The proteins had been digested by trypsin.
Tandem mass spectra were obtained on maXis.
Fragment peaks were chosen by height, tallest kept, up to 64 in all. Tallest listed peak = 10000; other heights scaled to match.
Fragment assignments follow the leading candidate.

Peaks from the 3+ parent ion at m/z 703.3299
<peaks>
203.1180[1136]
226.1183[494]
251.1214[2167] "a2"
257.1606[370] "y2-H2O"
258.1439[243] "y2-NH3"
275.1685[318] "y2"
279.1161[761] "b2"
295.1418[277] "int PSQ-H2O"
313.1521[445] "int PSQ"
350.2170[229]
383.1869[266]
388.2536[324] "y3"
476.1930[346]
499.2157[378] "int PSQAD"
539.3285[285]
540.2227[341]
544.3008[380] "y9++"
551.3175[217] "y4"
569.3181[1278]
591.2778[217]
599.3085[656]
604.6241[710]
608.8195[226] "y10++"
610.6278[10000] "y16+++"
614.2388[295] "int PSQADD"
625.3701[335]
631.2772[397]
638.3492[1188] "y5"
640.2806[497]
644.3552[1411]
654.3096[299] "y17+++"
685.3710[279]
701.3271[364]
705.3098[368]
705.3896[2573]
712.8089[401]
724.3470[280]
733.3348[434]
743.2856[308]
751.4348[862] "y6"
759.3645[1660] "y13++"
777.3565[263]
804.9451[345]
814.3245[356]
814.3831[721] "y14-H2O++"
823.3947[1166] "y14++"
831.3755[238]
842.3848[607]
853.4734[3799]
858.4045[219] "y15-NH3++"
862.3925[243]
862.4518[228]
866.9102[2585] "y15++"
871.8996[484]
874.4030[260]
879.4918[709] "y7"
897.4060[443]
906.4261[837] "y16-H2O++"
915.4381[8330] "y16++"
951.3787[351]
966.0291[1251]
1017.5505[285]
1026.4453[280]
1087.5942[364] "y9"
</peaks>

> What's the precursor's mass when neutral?
A neutral mass of 2106.968 Da follows from (m/z − 1.00728) × 3.

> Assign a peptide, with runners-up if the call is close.
FMPSQADDEAHQLSYLQK - 99%